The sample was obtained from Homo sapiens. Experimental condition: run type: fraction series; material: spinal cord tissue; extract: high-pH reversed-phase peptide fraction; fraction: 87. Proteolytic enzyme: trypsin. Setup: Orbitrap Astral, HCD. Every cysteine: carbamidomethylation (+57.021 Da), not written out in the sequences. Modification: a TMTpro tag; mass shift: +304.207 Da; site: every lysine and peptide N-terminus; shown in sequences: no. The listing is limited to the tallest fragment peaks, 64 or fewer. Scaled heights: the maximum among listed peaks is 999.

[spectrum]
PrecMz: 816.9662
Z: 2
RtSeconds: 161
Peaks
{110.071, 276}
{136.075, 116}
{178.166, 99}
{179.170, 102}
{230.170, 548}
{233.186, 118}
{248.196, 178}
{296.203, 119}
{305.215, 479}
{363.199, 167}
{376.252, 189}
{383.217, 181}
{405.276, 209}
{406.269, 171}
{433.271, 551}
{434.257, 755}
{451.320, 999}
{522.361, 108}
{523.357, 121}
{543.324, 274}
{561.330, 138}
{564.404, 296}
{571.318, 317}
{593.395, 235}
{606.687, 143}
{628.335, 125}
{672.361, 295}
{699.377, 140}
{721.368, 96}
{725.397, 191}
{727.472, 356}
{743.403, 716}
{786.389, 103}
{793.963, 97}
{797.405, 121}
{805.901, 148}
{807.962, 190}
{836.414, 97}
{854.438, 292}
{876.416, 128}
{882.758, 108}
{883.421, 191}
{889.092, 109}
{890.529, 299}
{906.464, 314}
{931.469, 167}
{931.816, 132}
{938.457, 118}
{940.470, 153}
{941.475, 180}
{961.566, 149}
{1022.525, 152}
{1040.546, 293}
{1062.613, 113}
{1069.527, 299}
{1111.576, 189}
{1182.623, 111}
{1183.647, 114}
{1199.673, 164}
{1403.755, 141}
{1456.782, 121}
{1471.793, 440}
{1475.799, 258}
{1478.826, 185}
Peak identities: immonium H at 110.071, immonium Y at 136.075, cleaved tag at 305.215, b4-18^2+ at 363.199, b1 at 434.257, y1 at 451.320, a2 at 543.324, y2 at 564.404, b2 at 571.318, b3 at 672.361, b4-18 at 725.397, y3 at 727.472, b4 at 743.403, precursor-18^2+ at 807.962, y4 at 890.529, b5 at 906.464, y5 at 961.566, y6 at 1062.613, b6 at 1069.527, b7 at 1182.623, y7 at 1199.673
Peptide call: EHTAYYIK [99%]
Molecular formula: C64[13C]14H119N13[15N]4O20
Monoisotopic mass: 1631.9168 Da
Precursor mass error: +0.6 ppm
From protein: Cytochrome b-c1 complex subunit 1, mitochondrial (UQCRC1, P31930)
Organism: Homo sapiens